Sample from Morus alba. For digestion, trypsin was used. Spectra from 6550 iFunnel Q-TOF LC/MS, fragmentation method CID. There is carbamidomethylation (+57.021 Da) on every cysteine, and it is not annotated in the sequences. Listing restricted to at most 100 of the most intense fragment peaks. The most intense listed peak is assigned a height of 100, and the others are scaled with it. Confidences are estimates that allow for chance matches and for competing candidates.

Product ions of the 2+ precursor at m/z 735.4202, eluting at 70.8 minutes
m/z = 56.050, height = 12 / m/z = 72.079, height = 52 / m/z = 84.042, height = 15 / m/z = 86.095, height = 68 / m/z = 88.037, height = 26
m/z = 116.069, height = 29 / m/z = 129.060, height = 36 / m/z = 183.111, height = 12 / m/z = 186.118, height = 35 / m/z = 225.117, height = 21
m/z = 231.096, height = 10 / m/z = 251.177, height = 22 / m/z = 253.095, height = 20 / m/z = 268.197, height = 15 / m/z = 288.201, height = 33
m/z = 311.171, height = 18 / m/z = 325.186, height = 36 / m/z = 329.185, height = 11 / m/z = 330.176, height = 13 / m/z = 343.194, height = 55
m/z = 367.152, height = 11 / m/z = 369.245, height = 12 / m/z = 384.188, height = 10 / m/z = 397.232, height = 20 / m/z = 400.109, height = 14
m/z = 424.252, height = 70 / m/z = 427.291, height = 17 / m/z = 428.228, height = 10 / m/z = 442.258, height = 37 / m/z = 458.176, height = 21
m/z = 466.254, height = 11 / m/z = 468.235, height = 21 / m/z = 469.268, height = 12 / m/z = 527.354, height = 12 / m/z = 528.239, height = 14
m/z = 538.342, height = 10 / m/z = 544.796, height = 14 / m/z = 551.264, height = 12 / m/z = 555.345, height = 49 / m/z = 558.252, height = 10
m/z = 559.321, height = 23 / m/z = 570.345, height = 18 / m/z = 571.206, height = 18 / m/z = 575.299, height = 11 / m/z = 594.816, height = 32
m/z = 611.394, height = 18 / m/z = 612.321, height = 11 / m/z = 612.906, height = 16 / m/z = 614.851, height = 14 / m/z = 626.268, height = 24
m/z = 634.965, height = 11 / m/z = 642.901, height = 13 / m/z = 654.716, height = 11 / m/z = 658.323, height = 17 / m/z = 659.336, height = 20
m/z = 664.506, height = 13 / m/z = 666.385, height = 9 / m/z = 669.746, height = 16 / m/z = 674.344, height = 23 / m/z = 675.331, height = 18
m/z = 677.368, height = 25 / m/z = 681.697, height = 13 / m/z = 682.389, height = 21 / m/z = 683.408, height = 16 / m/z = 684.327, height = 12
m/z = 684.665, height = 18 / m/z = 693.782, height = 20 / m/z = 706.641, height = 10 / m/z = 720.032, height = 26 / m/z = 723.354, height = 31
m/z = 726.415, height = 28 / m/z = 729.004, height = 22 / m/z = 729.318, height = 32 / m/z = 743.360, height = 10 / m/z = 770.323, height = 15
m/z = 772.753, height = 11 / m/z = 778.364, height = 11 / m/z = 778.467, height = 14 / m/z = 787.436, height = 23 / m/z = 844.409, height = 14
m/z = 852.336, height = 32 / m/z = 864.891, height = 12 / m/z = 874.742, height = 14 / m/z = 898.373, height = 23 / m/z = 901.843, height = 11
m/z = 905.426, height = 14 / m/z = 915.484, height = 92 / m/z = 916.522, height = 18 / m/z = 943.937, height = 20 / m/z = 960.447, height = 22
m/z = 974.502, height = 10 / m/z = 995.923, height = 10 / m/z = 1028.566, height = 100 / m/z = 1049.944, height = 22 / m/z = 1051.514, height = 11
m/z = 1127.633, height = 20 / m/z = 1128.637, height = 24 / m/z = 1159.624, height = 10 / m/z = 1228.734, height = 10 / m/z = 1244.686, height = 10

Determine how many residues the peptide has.
Number of residues: 14.

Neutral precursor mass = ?
The m/z less the proton mass (1.00728), all multiplied by 2, is 1468.826 Da.

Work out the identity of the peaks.
288.201 y2; 559.321 y5; 674.344 y6; 787.436 y7; 915.484 y8; 1028.566 y9; 1127.633 y10; 614.851 y11(2+); 343.194 b4; 442.258 b5; 555.345 b6; 683.408 b7; 325.186 b4-H2O; 424.252 b5-H2O; 666.385 b7-NH3; 778.467 b8-H2O; 527.354 a6; 726.415 parent-H2O(2+); 427.291 internal ITVI; 72.079 immonium V; 84.042 immonium E-H2O; 86.095 immonium L/I; 1128.637 y10 13C

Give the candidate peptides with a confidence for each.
{"AGITVIQIDEAALR": "99%"}